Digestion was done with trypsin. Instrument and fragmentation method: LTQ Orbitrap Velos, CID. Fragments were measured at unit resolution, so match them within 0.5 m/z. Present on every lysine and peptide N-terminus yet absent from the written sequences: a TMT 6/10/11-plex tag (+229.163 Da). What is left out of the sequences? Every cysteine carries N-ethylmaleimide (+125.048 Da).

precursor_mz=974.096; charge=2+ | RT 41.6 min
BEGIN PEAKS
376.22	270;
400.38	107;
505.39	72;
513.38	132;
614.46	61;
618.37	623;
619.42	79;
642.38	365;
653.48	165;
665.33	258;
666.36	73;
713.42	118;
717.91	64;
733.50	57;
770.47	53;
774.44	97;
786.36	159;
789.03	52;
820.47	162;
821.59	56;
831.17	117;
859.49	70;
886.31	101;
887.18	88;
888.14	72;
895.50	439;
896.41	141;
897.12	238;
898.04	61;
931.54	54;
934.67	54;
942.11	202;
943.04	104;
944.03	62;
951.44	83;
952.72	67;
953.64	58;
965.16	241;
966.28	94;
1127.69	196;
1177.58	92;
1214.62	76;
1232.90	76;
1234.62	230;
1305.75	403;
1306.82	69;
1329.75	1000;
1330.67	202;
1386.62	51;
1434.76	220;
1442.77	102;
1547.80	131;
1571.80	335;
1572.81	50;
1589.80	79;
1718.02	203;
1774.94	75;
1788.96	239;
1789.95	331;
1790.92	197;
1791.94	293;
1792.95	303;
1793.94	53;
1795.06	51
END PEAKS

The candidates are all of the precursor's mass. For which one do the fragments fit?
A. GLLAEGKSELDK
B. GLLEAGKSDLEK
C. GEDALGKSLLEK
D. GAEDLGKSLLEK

Best fit: B
Matched ions (b and y): 19 for A, 26 for B, 10 for C and 11 for D.

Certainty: 0.99
Fragment assignments:
m/z 376.22: y1+
m/z 505.39: y2+
m/z 618.37: y3+
m/z 733.50: y4+
m/z 820.47: y5+
m/z 1177.58: y6+
m/z 1234.62: y7+
m/z 1305.75: y8+
m/z 653.48: y8++
m/z 1434.76: y9+
m/z 717.91: y9++
m/z 1547.80: y10+
m/z 774.44: y10++
m/z 831.17: y11++
m/z 400.38: b2+
m/z 513.38: b3+
m/z 642.38: b4+
m/z 713.42: b5+
m/z 770.47: b6+
m/z 1127.69: b7+
m/z 1214.62: b8+
m/z 1329.75: b9+
m/z 665.33: b9++
m/z 1442.77: b10+
m/z 1571.80: b11+
m/z 786.36: b11++
m/z 614.46: a4+
m/z 965.16: precursor-H2O++
m/z 619.42: y3+ isotope
m/z 821.59: y5+ isotope
m/z 1306.82: y8+ isotope
m/z 1330.67: b9+ isotope
m/z 1572.81: b11+ isotope